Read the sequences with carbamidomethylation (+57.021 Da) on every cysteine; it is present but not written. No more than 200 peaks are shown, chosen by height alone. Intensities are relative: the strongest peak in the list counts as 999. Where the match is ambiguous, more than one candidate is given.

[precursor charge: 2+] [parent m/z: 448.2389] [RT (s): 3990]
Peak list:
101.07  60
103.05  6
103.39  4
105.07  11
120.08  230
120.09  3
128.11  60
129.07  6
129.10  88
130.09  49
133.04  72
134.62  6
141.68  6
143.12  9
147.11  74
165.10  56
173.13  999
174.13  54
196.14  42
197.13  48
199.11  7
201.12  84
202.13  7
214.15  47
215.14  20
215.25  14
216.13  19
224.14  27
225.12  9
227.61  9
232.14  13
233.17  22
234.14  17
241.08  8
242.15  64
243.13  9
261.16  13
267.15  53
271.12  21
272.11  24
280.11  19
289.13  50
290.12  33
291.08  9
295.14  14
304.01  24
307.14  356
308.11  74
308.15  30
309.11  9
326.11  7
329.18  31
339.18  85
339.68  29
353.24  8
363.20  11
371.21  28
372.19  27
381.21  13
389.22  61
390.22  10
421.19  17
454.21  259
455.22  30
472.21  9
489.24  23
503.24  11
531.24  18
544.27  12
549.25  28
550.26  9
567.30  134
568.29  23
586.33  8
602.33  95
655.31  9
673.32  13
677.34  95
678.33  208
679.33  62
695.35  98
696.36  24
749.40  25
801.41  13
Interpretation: SIQLFCK
Est. probability: 0.99
Runners-up: n/a
Modifications: only the fixed ones
Formula: C40H66N10O11S
Monoisotopic mass: 894.4633 Da
Error: -0.1 ppm
Explained intensity: 75%
Backbone bonds with an ion: 5 of 6
From protein: Small ribosomal subunit protein uS2 (rpsB, A0AAI8QG63)
Precursor neutral mass: 894.463 Da
Order taken from the database: S1-I2
Assigned peaks: 101.07 = imm Q; 120.08 = imm F; 129.10 = y1-H2O; 130.09 = y1-NH3; 133.04 = imm C(cam); 147.11 = y1; 173.13 = a2; 174.13 = a2 isotope; 201.12 = b2; 202.13 = b2 isotope; 214.15 = int. IQ-CO; 233.17 = int. LF-CO; 242.15 = int. IQ; 261.16 = int. LF; 280.11 = int. FC-CO; 289.13 = y2-H2O; 290.12 = y2-NH3; 307.14 = y2; 308.11 = int. FC; 308.15 = y2 isotope; 309.11 = int. FC isotope; 329.18 = b3; 389.22 = int. QLF; 390.22 = int. QLF isotope; 421.19 = int. LFC; 454.21 = y3; 455.22 = y3 isotope; 549.25 = int. QLFC; 567.30 = y4; 678.33 = y5-NH3; 679.33 = y5-NH3 isotope; 695.35 = y5; 696.36 = y5 isotope

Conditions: The sample was prepared from Helicobacter cinaedi CCUG 18818 = ATCC BAA-847. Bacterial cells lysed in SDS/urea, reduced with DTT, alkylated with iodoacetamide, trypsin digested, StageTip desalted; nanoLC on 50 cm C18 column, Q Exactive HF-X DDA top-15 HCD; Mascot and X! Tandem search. Experimental condition: strain: ATCC BAA-847. The proteins had been digested by trypsin.